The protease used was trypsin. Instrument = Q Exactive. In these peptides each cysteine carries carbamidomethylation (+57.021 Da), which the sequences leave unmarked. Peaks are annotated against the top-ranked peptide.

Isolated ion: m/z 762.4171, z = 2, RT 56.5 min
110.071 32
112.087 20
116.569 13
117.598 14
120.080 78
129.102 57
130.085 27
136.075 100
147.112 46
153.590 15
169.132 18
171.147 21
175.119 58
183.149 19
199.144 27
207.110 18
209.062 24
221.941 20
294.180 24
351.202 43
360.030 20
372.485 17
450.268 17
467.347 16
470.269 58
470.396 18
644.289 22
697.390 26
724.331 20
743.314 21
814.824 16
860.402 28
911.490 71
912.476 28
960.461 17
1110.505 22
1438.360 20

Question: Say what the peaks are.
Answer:
147.112  y1
294.180  y2
351.202  y3
450.268  y4
470.269  b4
697.390  b6
911.490  b8
129.102  y1-H2O
130.085  y1-NH3
171.147  VV-CO internal
199.144  VV internal
112.087  immonium R-NH3
120.080  immonium F
136.075  immonium Y

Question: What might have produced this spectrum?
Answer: RVVDVQVDYVGFK, 90%

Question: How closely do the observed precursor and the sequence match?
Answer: The calculated m/z equals 762.4145; accordingly, the error equals +3.5 ppm.

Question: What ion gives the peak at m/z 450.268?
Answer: The peak at m/z 450.268 belongs to y4, i.e. the last 4 residues (VGFK), charge 1+.